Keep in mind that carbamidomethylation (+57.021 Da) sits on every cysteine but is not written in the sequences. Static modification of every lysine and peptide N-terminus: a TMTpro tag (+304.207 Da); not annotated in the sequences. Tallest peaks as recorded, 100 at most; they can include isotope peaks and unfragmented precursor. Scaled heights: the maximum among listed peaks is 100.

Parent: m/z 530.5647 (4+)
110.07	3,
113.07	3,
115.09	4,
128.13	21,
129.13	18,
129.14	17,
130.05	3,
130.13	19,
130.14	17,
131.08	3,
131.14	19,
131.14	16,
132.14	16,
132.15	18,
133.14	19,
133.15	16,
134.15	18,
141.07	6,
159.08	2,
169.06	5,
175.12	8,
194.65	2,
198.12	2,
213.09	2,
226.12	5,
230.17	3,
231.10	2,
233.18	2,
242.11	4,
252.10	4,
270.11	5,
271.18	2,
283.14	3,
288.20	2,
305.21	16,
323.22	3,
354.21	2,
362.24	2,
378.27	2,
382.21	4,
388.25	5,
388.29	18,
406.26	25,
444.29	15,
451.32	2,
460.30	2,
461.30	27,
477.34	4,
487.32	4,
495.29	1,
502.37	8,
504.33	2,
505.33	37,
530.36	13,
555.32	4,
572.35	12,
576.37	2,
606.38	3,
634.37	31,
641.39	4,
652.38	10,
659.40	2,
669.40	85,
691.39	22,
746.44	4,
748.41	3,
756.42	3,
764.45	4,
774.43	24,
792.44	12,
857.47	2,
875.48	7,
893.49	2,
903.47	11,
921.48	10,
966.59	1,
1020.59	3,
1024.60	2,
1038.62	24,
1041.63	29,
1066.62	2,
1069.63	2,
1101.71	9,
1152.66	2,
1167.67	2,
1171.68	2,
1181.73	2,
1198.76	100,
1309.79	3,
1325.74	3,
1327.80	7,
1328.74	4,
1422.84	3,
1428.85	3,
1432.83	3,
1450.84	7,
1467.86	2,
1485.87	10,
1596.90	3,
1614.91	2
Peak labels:
y1: 175.12
y2: 288.20
y4: 444.29
y5: 572.35
y6: 669.40
y7: 1101.71
y8: 1198.76
y9: 1327.80
y10: 1428.85
y11: 1485.87
y12: 1614.91
b1: 406.26
b2: 505.33
b3: 634.37
b4: 691.39
b5: 792.44
b6: 921.48
b8: 1450.84
y2-17: 271.18
y5-17: 555.32
y6-17: 652.38
y8-17: 1181.73
y9-18: 1309.79
y11-18: 1467.86
y12-18: 1596.90
b2-18: 487.32
b5-18: 774.43
b6-18: 903.47
b8-18: 1432.83
a1: 378.27
a2: 477.34
a3: 606.38
a5: 764.45
a6: 893.49
a8: 1422.84
internal-GT-28: 131.08
internal-GT-18: 141.07
internal-GT: 159.08
internal-PQ-28: 198.12
internal-TE-18: 213.09
internal-PQ: 226.12
internal-TE: 231.10
internal-PQG: 283.14
internal-PQGV: 382.21
internal-PQGVI: 495.29
internal-PK-28: 502.37
internal-PK: 530.36
internal-EPK-18: 641.39
internal-EPK: 659.40
tag ion: 305.21
reporter: 128.13
reporter: 129.13
reporter: 129.14
reporter: 130.13
reporter: 130.14
reporter: 131.14
reporter: 131.14
reporter: 132.14
reporter: 132.15
reporter: 133.14
reporter: 133.15
reporter: 134.15
Sequences that fit:
  TVEGTEPKPQGVIR	0.99
Elemental formula: C81[13C]14H161N21[15N]4O28
Theoretical neutral mass: 2118.2294 Da
Mass error: +0.1 ppm
Share of listed intensity explained: 80%
Backbone bonds with an ion: 12 of 13
Order taken from the database: G11-V12

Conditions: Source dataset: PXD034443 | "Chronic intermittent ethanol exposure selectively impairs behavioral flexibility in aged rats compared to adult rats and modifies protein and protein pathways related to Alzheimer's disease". Organism(s): Rattus norvegicus. Experimental condition: material: hippocampus; time: aged (70 weeks old at start); tmt mix: ethanol gavage and water gavage rats; fraction: 1. Peptides were produced with trypsin as the protease. Note that the instrument was Q Exactive HF.